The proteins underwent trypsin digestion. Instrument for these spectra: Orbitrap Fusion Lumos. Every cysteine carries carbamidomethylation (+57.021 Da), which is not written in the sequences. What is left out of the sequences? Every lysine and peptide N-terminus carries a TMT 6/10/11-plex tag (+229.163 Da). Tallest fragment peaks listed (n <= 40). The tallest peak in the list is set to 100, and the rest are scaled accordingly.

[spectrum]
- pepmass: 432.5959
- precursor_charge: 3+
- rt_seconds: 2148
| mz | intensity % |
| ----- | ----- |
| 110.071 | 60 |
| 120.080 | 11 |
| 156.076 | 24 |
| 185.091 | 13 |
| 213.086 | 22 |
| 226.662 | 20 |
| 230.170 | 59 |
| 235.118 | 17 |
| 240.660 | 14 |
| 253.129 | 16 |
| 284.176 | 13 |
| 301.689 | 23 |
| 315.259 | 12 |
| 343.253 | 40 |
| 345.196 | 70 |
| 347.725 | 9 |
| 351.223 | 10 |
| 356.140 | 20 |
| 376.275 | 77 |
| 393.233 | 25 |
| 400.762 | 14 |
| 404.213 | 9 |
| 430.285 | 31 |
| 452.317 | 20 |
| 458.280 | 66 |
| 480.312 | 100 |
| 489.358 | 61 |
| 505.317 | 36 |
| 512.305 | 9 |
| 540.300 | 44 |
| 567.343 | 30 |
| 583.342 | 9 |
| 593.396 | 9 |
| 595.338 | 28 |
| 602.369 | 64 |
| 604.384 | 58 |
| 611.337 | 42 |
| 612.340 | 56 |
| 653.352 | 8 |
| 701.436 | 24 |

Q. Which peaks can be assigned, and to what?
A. 110.071 [H immonium]; 185.091 [int PD-CO]; 213.086 [int PD]; 230.170 [intact tag]; 235.118 [int HP]; 345.196 [b1]; 351.223 [y4^2]; 376.275 [y1]; 404.213 [b5^2]; 430.285 [a2]; 458.280 [b2]; 489.358 [y2]; 567.343 [a3]; 595.338 [b3]; 604.384 [y3]; 701.436 [y4]

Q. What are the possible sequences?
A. DLHPDLK
Estimated confidence: 99%

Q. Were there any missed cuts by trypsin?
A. None present.

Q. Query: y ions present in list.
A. y1, y2, y3 and y4.

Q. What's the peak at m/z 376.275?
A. The annotation at m/z 376.275 is y1, which stands for the last residue (K), charge 1+.